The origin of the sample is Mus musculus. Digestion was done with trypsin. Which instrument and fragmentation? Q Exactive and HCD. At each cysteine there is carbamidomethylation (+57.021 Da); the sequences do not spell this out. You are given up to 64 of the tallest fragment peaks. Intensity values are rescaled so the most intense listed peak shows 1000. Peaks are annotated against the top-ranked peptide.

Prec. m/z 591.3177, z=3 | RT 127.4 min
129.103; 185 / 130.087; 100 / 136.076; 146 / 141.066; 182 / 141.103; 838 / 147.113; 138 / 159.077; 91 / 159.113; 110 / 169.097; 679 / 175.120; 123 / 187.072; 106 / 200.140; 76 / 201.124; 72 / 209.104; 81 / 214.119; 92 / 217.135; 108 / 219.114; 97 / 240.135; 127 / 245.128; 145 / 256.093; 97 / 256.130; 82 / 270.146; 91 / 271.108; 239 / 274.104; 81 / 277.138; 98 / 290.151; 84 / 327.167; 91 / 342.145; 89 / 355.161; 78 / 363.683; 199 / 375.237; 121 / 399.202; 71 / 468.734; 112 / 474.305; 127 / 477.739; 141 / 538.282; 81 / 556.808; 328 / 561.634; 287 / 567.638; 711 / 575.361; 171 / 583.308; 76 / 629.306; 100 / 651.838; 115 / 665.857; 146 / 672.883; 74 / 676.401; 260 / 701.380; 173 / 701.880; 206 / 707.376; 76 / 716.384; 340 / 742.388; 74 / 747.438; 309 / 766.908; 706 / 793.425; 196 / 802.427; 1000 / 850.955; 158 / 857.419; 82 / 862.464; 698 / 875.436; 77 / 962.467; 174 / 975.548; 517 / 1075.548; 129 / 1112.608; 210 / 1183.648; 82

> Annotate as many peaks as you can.
175.120 -> y1 +R | 375.237 -> y3 +LS | 474.305 -> y4 +V | 676.401 -> y6 +TT | 747.438 -> y7 +A | 862.464 -> y8 +D | 975.548 -> y9 +L | 1112.608 -> y10 +H | 556.808 -> y10(2+) | 1183.648 -> y11 +A | 665.857 -> y12(2+) +F | 716.384 -> y13(2+) +T | 766.908 -> y14(2+) +T | 802.427 -> y15(2+) +A | 850.955 -> y16(2+) +P | 567.638 -> y16(3+) | 169.097 -> b2 +AP | 240.135 -> b3 +A | 399.202 -> b8(2+) | 245.128 -> y2-17 | 707.376 -> y13-18(2+) | 793.425 -> y15-18(2+) | 141.103 -> a2 | 159.077 -> int. DA-28 | 187.072 -> int. DA | 201.124 -> int. TV | 209.104 -> int. AH | 219.114 -> int. FA | 270.146 -> int. PAT

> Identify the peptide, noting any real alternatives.
APATTFAHLDATTVLSR (very strong, 99%)